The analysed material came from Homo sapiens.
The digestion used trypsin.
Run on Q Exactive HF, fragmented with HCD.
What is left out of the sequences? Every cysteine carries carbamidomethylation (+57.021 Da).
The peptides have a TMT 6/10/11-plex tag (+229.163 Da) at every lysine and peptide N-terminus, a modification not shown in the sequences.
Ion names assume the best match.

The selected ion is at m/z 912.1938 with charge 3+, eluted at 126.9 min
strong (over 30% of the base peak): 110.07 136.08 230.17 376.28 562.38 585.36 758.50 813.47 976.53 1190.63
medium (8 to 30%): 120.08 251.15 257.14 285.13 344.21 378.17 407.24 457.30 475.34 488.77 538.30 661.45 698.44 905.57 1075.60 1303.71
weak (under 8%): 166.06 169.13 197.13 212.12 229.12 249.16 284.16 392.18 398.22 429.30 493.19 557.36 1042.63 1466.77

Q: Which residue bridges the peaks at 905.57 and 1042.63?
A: Difference 137.06, in line with histidine (H) (residue mass 137.06).

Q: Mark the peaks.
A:
376.28 y1
475.34 y2
562.38 y3
661.45 y4
758.50 y5
905.57 y6
1042.63 y7
344.21 b1
457.30 b2
585.36 b3
698.44 b4
813.47 b5
976.53 b6
1075.60 b7
1190.63 b8
1303.71 b9
1466.77 b10
429.30 a2
557.36 a3
169.13 int. PV-CO
197.13 int. PV
229.12 int. LD
251.15 int. IH
257.14 int. HF-CO
284.16 int. PVS
285.13 int. HF
378.17 int. DYV
392.18 int. LDY
398.22 int. IHF
493.19 int. DYVD
110.07 immonium H
120.08 immonium F
136.08 immonium Y
230.17 whole tag

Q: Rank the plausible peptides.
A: NLQLDYVDLYLIHFPVSVK
Estimated probability: 0.99

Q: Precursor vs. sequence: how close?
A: The calculated m/z comes out at 912.1910, for an error of +3.1 ppm.

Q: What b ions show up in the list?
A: b1, b2, b3, b4, b5, b6, b7, b8, b9 and b10.

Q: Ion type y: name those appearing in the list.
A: y1, y2, y3, y4, y5, y6 and y7.

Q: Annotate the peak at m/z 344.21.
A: The ion b1 accounts for m/z 344.21: the first residue (N), charge 1+.